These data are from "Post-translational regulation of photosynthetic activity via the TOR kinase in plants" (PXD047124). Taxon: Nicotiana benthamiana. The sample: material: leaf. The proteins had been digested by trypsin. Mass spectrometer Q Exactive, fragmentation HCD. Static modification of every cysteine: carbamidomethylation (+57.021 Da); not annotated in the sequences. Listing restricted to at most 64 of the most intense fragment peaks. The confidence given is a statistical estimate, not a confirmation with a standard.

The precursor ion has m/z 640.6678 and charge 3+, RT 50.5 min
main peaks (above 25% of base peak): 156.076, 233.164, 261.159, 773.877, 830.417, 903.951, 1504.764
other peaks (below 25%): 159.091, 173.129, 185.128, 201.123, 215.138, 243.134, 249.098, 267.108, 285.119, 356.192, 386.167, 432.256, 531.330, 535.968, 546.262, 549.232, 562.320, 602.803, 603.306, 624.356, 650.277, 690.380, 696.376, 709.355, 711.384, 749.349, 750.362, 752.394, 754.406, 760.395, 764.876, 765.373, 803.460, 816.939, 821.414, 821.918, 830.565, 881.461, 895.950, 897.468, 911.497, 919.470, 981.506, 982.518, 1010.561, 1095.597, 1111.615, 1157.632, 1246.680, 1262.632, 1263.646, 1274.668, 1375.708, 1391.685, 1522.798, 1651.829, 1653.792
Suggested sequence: IFLENVIRDAVTYTEH
Match probability: 0.99
PTMs: none | Explained intensity: 64% | Bond coverage: 12 of 15 | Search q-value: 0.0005 | Residues whose order the peaks leave open: N5-V6, R8-A10
Assignments:
m/z 156.076: y_1
m/z 285.119: y_2
m/z 386.167: y_3
m/z 549.232: y_4
m/z 650.277: y_5
m/z 749.349: y_6
m/z 546.262: y_9(2+)
m/z 602.803: y_10(2+)
m/z 709.355: y_12(2+)
m/z 773.877: y_13(2+)
m/z 830.417: y_14(2+)
m/z 903.951: y_15(2+)
m/z 261.159: b_2
m/z 267.108: y_2-H2O
m/z 764.876: y_13-H2O(2+)
m/z 765.373: y_13-NH3(2+)
m/z 821.414: y_14-H2O(2+)
m/z 233.164: a_2
m/z 173.129: int VT-CO
m/z 201.123: int VT
m/z 215.138: int LE-CO
m/z 243.134: int LE
m/z 821.918: y_14-H2O(2+) M+1